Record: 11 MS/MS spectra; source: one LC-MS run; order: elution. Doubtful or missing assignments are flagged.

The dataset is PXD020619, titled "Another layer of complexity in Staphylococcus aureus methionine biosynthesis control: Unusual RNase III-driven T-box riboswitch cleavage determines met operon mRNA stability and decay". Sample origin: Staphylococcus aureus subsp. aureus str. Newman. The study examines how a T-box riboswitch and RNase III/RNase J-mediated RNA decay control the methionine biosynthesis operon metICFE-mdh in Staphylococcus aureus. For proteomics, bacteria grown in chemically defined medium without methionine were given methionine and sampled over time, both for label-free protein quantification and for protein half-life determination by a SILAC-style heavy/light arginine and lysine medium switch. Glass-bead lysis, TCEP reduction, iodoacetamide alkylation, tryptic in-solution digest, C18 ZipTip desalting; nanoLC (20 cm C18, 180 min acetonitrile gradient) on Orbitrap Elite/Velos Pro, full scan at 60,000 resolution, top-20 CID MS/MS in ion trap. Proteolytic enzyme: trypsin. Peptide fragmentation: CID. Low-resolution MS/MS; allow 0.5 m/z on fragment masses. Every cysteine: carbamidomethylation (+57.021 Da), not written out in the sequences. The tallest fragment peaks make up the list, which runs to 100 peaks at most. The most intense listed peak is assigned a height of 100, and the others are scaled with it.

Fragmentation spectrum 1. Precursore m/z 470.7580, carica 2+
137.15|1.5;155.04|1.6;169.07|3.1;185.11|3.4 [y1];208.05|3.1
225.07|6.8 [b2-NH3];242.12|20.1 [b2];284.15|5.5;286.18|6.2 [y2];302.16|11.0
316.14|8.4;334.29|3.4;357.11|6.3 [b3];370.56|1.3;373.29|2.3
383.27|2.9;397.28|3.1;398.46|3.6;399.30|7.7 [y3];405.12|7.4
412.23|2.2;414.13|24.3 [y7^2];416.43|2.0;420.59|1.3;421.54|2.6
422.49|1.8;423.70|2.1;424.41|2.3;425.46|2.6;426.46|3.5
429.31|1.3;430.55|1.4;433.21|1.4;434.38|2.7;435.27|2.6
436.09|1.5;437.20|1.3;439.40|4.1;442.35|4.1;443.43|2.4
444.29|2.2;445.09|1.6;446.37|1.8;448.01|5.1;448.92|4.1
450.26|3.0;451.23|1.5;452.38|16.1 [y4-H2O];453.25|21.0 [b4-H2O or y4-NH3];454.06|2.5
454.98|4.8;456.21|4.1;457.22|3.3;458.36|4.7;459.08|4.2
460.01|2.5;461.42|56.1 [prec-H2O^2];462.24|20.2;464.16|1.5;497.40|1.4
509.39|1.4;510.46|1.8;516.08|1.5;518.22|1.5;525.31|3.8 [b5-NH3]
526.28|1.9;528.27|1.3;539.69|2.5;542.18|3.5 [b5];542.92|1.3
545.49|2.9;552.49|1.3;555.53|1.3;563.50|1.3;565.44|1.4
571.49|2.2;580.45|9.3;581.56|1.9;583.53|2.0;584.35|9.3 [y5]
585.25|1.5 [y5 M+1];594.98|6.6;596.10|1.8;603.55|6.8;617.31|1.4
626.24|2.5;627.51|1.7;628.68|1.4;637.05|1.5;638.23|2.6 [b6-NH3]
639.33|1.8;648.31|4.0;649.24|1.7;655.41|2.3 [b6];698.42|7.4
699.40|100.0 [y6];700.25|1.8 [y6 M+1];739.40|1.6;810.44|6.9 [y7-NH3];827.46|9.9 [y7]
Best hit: IQDNALTR(+10.01)
Conf.: 0.99
Cleavages seen: 6 of 7
From protein: 2-dehydropantoate 2-reductase (panE, A0A0H3KJ19)
Protein's organism: Staphylococcus aureus

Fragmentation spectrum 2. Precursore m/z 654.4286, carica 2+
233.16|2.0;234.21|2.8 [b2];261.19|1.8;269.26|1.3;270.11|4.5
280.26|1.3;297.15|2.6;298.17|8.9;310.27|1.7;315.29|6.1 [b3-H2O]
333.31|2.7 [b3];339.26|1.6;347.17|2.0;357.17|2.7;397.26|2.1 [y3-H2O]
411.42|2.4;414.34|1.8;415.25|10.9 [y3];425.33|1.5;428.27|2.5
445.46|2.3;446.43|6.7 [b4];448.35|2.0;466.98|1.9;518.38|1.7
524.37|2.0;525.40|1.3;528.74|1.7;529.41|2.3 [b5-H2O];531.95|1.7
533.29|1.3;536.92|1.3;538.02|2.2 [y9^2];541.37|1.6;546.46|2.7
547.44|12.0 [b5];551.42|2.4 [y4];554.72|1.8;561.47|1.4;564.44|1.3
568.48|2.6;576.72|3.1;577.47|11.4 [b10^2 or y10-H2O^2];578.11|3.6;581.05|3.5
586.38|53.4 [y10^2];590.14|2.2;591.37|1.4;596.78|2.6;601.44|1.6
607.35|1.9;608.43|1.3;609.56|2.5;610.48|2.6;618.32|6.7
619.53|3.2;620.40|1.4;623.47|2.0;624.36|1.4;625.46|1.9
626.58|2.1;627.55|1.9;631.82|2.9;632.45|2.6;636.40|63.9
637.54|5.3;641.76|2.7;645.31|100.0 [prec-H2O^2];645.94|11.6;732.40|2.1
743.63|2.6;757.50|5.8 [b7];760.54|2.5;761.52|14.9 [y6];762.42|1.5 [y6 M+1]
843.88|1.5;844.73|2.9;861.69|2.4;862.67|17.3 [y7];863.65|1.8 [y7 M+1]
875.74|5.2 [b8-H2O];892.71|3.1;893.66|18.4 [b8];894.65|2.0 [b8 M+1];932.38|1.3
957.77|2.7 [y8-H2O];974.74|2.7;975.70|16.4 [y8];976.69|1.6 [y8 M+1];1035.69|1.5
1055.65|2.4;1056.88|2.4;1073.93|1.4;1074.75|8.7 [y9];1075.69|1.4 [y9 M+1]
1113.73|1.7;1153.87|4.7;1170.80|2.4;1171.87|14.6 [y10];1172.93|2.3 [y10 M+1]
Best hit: K(+8.01)PVITPIK(+8.01)PYK(+8.01)
Conf.: 0.99
Cleavages seen: 7 of 10
From protein: Peptide methionine sulfoxide reductase MsrA 2 (msrA2, P65445)
Protein's organism: Staphylococcus aureus

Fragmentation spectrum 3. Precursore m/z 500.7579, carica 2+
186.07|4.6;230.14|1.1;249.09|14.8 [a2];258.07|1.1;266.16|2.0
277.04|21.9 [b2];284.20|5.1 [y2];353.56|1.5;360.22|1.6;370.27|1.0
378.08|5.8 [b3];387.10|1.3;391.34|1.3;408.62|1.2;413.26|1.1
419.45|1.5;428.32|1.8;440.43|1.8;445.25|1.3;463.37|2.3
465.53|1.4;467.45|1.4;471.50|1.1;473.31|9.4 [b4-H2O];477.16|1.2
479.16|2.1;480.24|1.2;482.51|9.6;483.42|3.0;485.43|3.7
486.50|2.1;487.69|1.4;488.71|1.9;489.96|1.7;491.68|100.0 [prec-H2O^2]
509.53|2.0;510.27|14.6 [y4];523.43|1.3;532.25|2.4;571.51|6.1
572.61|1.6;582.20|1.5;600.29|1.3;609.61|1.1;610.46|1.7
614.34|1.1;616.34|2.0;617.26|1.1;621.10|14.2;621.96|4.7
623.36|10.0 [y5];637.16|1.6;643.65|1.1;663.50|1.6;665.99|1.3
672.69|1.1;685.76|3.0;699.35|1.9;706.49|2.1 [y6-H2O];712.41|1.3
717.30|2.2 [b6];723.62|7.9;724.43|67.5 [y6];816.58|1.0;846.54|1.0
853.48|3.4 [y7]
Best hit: FETLPEEK(+8.01)
Conf.: 0.99
Cleavages seen: 5 of 7
From protein: Iron-sulfur cluster carrier protein (NWMN_2067, A0A0H3K9T9)
Protein's organism: Staphylococcus aureus

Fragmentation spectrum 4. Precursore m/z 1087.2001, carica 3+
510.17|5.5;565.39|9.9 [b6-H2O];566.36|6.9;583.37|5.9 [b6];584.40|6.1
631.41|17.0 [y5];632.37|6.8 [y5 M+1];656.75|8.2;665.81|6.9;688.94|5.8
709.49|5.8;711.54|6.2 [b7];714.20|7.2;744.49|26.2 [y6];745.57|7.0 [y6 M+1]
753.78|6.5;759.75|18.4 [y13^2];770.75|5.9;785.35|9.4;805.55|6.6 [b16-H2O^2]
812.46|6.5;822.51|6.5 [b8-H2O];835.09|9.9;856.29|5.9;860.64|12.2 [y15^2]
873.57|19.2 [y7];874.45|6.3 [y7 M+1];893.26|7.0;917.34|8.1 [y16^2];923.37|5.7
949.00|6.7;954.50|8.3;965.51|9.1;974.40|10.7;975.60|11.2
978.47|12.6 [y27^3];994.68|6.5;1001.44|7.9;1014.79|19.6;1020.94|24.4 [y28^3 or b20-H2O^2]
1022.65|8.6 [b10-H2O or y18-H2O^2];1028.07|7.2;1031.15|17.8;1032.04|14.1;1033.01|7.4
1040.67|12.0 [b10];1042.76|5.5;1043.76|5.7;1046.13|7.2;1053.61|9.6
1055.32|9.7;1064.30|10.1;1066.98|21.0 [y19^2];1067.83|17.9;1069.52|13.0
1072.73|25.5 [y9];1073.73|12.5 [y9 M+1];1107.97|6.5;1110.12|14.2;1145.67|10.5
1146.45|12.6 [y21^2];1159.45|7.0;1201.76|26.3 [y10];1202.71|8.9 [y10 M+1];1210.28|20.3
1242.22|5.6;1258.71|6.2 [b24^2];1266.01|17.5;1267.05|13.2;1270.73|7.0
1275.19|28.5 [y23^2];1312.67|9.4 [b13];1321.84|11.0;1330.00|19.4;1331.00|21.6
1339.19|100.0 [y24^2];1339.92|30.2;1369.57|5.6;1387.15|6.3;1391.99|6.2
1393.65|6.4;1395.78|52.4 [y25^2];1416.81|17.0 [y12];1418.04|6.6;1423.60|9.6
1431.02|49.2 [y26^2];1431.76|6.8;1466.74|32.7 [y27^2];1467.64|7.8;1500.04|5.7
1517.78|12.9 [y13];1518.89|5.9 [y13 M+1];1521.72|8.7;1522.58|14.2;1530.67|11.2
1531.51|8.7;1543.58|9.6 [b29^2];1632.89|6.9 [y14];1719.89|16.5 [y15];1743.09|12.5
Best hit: AQQAAIKEEASANN(+0.98)LSDTSQEAQEIQEAKR
Conf.: 0.60
Competing matches: AQQAAIKEEASANNLSDTSQ(+0.98)EAQEIQEAKR [0.20]; AQQAAIKEEASAN(+0.98)NLSDTSQEAQEIQEAKR [0.10]
These differ only in where the modification sits.
From protein: Uncharacterized protein (NWMN_1631, A0A0H3KH29)
Protein's organism: Staphylococcus aureus

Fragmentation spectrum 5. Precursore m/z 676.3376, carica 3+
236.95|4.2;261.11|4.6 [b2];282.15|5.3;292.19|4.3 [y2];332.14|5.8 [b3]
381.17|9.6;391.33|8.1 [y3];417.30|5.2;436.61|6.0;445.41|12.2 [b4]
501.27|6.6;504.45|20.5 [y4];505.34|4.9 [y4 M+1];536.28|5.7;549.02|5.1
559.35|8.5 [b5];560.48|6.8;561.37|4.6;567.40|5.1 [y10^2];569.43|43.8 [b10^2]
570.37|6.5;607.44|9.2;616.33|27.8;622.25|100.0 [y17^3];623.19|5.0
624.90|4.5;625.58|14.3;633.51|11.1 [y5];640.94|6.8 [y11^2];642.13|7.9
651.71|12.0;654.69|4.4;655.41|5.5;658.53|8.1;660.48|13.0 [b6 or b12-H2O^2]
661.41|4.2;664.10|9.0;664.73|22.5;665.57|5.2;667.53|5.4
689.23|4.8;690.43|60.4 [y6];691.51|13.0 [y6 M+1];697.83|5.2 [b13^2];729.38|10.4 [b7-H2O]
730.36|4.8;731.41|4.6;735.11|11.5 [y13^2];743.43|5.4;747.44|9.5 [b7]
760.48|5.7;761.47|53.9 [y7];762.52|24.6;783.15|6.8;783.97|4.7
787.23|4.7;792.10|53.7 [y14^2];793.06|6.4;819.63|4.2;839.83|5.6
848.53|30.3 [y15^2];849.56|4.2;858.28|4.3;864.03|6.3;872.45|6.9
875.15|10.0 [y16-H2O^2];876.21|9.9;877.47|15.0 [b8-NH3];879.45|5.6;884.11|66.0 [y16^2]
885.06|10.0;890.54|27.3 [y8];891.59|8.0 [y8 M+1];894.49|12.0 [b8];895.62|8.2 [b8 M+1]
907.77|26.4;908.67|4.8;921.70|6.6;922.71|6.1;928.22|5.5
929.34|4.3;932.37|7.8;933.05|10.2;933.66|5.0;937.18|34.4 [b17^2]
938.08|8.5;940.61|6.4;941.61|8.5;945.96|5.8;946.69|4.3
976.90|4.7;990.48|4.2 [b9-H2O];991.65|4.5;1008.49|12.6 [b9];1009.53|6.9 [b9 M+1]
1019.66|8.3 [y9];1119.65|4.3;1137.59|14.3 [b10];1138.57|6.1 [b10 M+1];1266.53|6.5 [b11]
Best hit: YPALNTSFNEEAGEIVHK(+8.01)
Conf.: 0.99
Cleavages seen: 16 of 17
From protein: Dihydrolipoyllysine-residue acetyltransferase component of pyruvate dehydrogenase complex (pdhC, Q59821)
Protein's organism: Staphylococcus aureus

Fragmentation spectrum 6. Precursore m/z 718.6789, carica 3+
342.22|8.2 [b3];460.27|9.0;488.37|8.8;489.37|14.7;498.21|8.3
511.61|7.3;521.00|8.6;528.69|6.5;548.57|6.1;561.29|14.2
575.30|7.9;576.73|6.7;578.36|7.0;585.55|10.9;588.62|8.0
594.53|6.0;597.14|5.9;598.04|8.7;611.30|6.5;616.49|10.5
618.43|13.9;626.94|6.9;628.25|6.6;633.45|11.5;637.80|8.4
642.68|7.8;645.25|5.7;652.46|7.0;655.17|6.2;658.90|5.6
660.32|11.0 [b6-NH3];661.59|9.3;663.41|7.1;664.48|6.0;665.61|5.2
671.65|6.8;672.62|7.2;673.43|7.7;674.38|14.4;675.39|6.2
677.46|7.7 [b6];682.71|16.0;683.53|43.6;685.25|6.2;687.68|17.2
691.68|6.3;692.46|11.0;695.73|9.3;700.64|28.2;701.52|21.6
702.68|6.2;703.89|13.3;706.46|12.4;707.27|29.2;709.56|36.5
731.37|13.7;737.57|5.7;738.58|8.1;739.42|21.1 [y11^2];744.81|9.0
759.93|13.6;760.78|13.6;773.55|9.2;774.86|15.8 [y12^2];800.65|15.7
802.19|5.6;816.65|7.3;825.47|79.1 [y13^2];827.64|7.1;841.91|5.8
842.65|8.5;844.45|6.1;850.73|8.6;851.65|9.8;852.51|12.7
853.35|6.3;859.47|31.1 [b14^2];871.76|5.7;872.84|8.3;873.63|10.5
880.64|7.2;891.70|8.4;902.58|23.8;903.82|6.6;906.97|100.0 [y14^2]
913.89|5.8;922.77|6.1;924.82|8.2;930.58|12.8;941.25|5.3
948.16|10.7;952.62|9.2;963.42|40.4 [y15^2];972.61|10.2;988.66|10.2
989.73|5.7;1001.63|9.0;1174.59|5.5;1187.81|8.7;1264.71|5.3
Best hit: NNLYTAGQCTWYVFDK(+8.01)R(+10.01)
Conf.: 0.85
Competing matches: anything else [0.15]
Cleavages seen: 6 of 16
From protein: Staphyloxanthin biosynthesis protein (NWMN_0218, A0A0H3KDT3)
Protein's organism: Staphylococcus aureus

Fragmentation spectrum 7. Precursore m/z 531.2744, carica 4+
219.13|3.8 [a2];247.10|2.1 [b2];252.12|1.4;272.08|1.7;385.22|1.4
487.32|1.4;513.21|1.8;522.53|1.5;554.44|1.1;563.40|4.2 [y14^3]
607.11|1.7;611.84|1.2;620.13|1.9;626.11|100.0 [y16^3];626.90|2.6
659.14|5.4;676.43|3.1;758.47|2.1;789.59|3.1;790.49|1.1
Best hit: FVGMSEK(+8.01)LDGLELFHPER(+10.01)
Conf.: 0.85
Competing matches: anything else [0.15]
Cleavages seen: 2 of 17
From protein: Signal recognition particle protein (ffh, A0A0H3K7R7)
Protein's organism: Staphylococcus aureus

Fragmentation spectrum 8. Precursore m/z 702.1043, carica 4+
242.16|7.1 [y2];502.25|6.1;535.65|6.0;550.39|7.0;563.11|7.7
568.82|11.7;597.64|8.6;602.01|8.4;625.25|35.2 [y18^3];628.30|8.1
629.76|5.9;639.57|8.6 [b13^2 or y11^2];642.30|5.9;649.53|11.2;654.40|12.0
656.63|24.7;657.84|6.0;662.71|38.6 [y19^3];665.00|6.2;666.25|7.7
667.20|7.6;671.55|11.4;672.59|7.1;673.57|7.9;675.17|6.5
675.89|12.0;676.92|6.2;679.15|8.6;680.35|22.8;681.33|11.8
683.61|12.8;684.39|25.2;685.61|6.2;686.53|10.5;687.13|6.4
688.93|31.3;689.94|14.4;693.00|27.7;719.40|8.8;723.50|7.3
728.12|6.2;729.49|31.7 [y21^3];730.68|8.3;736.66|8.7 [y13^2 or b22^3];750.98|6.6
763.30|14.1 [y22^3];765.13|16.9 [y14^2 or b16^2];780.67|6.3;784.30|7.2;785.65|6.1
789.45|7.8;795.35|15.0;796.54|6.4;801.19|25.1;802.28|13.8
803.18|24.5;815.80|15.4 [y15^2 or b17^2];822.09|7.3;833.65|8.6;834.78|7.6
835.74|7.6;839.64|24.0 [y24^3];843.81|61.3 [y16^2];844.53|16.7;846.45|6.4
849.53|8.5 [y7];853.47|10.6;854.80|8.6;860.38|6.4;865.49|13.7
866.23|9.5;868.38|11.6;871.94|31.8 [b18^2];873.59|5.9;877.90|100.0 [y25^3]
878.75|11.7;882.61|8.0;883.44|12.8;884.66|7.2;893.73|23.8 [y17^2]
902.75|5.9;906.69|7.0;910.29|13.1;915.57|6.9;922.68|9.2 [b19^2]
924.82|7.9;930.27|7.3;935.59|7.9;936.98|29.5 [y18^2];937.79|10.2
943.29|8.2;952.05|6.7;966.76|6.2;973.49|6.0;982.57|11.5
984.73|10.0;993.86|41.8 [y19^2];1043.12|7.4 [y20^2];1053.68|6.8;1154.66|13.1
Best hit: SSDDNTTVLSVGTGGHTLTLHLLEDGR(+10.01)
Conf.: 0.99
Cleavages seen: 13 of 26
From protein: Bleomycin resistance protein (NWMN_2420, A0A0H3KF41)
Protein's organism: Staphylococcus aureus

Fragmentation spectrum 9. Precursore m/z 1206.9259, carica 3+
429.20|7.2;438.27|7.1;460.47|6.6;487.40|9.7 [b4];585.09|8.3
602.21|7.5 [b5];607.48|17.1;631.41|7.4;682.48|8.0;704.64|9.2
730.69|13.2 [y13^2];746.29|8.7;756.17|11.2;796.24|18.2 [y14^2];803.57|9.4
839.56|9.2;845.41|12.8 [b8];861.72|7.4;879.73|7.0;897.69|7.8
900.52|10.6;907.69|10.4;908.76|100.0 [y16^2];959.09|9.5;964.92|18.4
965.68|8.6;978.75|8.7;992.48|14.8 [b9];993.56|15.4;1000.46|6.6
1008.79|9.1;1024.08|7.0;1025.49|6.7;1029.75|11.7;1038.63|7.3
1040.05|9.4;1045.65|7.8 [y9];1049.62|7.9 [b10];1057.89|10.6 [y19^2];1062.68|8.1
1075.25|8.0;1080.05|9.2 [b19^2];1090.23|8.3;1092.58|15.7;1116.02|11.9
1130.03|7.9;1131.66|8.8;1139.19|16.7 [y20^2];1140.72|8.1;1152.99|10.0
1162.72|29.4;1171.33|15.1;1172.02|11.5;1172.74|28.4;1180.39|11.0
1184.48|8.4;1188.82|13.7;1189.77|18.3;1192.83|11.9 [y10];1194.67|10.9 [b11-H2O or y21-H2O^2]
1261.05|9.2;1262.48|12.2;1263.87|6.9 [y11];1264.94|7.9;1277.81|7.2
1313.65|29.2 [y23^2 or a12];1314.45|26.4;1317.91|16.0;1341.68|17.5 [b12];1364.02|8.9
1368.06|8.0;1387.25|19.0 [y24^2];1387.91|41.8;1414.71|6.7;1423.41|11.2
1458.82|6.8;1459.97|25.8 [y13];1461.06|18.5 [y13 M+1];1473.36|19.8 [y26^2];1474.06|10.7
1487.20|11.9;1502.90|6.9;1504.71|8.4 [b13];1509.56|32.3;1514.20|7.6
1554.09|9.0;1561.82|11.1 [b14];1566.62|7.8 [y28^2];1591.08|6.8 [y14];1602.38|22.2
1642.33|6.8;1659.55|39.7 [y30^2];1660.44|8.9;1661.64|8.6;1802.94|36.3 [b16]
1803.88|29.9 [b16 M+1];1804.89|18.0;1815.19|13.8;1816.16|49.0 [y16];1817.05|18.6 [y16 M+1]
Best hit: YHDADATAFGYEYGQIPQMPVAFQSSKP(+15.99)LIEK via the M+1 peak
Conf.: 0.75
Competing matches: YHDADATAFGYEYGQIPQM(+15.99)PVAFQSSKPLIEK via the M+1 peak [0.10]; anything else [0.15]
These differ only in where the modification sits.
From protein: 5'-methylthioadenosine/S-adenosylhomocysteine nucleosidase (mtnN, A6QHE1)
Protein's organism: Staphylococcus aureus

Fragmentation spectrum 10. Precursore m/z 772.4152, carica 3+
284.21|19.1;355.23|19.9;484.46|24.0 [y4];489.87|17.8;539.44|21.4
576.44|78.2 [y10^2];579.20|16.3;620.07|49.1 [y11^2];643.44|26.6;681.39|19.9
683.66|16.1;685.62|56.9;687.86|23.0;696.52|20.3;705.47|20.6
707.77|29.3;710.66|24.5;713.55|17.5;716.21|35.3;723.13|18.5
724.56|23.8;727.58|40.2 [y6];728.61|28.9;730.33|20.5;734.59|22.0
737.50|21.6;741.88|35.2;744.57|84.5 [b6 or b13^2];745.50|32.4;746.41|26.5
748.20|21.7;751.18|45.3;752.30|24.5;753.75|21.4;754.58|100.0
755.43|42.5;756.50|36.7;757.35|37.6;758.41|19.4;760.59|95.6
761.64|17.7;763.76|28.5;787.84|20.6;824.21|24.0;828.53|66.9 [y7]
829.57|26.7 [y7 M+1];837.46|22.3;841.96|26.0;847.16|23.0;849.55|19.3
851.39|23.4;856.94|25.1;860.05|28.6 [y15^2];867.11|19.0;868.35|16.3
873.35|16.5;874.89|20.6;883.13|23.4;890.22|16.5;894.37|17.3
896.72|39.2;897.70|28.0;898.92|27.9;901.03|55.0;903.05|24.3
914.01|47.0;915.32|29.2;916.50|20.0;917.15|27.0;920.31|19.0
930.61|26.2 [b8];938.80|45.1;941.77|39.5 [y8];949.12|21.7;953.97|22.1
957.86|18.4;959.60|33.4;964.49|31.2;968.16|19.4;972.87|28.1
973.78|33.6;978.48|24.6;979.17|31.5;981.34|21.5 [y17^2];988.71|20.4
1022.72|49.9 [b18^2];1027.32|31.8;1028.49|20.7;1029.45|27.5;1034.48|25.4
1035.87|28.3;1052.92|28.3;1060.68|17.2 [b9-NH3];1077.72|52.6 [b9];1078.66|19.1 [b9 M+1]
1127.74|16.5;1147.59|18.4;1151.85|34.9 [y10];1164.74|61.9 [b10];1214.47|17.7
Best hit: QLLNQFEGFSPLITNEIVSR(+10.01)
Conf.: 0.99
Cleavages seen: 10 of 19
From protein: Rqc2 homolog RqcH (rqcH, A0A0H3K7Q0)
Protein's organism: Staphylococcus aureus

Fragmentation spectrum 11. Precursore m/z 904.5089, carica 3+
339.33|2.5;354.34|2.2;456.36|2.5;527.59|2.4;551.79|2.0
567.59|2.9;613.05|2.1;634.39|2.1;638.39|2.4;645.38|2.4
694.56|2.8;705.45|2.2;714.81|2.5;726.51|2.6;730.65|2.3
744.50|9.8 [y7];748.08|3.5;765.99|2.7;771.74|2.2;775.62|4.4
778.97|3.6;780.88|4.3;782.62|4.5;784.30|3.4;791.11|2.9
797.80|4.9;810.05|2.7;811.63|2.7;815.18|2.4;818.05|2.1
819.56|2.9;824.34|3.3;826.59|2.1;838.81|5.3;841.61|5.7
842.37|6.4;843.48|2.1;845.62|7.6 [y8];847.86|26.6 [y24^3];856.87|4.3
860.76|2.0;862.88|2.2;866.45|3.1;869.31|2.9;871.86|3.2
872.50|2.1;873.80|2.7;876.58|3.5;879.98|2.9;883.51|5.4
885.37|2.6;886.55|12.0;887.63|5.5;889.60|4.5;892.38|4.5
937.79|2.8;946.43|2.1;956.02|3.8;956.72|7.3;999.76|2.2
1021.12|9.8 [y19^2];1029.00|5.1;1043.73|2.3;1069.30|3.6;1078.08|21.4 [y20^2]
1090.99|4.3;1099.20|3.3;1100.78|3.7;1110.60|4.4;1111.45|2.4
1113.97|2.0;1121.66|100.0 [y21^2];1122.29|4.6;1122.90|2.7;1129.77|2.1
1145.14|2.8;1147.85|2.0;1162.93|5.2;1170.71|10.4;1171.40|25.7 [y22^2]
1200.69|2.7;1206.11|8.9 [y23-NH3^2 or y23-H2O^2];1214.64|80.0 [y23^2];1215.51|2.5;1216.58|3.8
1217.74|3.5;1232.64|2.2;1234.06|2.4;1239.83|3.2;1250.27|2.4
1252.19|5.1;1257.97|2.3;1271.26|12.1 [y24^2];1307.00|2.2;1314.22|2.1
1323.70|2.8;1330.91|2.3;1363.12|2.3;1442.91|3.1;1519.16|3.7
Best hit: VAISVSNEIIEILIDGTVTHAVNAPK(+8.01)
Conf.: 0.99
Cleavages seen: 8 of 25
From protein: D-3-phosphoglycerate dehydrogenase (serA, A0A0H3KDB7)
Protein's organism: Staphylococcus aureus